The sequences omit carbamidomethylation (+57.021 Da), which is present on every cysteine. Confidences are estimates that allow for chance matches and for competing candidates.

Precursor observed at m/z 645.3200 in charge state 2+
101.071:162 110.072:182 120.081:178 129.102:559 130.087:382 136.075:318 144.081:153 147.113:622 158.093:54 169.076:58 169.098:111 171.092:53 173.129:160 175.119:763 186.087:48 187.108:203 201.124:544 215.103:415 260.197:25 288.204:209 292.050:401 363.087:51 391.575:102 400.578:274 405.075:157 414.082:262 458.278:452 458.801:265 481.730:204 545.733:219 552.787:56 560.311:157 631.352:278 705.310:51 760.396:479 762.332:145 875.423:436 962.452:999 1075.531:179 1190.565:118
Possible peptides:
1. VDISDEAQKER, 0.99
Mods: none | Precursor mass error: -0.4 ppm | Intensity explained: 49% | Backbone bonds with an ion: 8 of 10 | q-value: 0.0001 | Neutral mass: 1288.625 Da | Order not shown by the fragments: Q8-E10
Identified fragments: 101.071 Q immonium, 158.093 y1-NH3, 173.129 internal IS-CO, 175.119 y1, 187.108 a2, 201.124 internal IS, 215.103 b2, 481.730 y8(2+), 560.311 y4, 631.352 y5, 760.396 y6, 875.423 y7, 962.452 y8, 1075.531 y9, 1190.565 y10

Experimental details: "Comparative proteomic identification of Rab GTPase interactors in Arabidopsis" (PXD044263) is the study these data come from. Sampled organism(s): Arabidopsis thaliana. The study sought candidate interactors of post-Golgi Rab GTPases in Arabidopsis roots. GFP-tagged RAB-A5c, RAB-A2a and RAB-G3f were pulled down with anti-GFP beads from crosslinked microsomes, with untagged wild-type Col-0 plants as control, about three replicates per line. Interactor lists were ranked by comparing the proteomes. Conditions of this sample: strain: Col-0; material: roots; treatment: naphthyl acetic acid; dose: 5 µM; time: 3 days after treatment (17 days growth); medium: 0.3x Murashige and Skoog, 1% sucrose, liquid; extract: anti-GFP co-immunoprecipitation of crosslinked microsomes. The protein sample was treated with trypsin for digestion. The peptides were measured on Q Exactive.